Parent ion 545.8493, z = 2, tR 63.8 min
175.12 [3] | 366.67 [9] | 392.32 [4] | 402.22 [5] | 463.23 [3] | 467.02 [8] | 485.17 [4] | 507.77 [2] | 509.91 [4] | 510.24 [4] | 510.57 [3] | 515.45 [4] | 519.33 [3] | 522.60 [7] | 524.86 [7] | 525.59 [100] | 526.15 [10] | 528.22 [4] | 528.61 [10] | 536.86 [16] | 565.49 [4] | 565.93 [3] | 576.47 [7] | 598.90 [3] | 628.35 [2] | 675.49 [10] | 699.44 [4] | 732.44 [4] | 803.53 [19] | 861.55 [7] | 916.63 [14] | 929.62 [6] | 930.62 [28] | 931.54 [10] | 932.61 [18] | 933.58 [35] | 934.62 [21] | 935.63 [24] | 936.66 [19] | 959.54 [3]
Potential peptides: {"(+304.21)-SAIVGALR": "99%"}
Formula: C42[13C]7H88N12[15N]2O13
Precursor mass error: +0.9 ppm
Intensity explained: 20%
Bonds covered: 7 of 7
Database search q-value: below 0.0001
Protein match: Valine--tRNA ligase (valS, A0A291Q8K4)
Residues: 329-336
Observed mass: 1089.684 Da
Peak annotations: 803.53 is b6; 536.86 is parent-H2O^2+; 916.63 is b7; 675.49 is b4; 576.47 is b3; 699.44 is y7; 732.44 is b5; 515.45 is y5; 392.32 is b1; 175.12 is y1; 463.23 is b2; 628.35 is y6

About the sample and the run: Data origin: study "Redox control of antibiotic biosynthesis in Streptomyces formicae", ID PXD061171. Organism: Streptomyces formicae. enzyme=trypsin. Recorded with CID fragmentation (instrument: Orbitrap Eclipse). MS2 resolution: low (0.5 m/z tolerance).